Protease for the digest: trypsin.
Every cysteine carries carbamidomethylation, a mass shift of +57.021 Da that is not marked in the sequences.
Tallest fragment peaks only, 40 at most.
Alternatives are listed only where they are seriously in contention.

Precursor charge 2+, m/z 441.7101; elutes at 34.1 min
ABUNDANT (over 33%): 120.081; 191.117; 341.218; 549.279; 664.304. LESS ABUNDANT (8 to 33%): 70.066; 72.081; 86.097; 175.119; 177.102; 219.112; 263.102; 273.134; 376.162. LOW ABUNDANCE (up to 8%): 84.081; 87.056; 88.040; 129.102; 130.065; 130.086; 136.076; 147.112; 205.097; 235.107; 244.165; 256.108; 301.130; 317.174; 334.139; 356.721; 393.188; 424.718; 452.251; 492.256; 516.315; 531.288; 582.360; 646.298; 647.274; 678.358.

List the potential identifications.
{"AFDGVW(diox)R": "probable"}

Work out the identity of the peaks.
immonium V at 72.08, immonium D at 88.04, immonium F at 120.08, y1 at 175.12, a2 at 191.12, b2 at 219.11, internal-FD-CO at 235.11, internal-FD at 263.10, b3 at 334.14, y2-NH3 at 376.16, y2 at 393.19, y3 at 492.26, y4 at 549.28, y5-H2O at 646.30, y5-NH3 at 647.27, y5 at 664.30

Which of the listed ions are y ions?
y1, y2, y3, y4 and y5.

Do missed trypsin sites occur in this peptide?
Missed sites: 0.